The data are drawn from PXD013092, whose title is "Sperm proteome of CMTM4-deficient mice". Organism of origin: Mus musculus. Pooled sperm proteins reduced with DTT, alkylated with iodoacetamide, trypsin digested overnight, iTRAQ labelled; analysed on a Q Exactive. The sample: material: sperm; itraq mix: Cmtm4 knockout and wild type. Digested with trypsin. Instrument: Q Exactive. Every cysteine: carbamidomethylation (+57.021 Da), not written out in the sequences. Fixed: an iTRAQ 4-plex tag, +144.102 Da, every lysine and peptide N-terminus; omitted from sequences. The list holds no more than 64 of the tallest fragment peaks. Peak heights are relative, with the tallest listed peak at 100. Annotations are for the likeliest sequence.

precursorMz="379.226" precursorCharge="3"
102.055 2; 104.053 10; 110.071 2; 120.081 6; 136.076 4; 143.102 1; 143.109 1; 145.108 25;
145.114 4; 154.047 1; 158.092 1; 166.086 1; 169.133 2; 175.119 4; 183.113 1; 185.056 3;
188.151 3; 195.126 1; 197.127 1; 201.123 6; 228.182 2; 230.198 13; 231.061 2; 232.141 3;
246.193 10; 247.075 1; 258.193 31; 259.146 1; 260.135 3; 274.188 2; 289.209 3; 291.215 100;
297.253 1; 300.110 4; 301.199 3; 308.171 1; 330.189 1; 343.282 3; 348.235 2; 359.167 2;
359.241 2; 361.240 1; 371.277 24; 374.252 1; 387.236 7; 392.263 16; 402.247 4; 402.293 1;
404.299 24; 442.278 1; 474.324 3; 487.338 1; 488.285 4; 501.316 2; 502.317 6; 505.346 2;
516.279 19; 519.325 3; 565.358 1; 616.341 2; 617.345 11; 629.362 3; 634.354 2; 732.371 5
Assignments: {"y1": 291.215, "y2": 404.299, "y3": 519.325, "y4": 634.354, "b1": 258.193, "b2": 371.277, "b3": 502.317, "b4": 617.345, "b5": 732.371, "y1-NH3": 274.188, "y3-H2O": 501.316, "y4-H2O": 616.341, "a1": 230.198, "a2": 343.282, "a3": 474.324, "int. DD": 231.061, "int. MD": 247.075, "imm. M": 104.053, "whole tag": 145.108}
Rank 1: LLMDDLK - very strong
Mods: only the fixed ones | Monoisotopic mass: 1134.6562 Da | Protein's organism: Mus musculus | Observed mass: 1134.656 Da | Residues the ladder does not order: none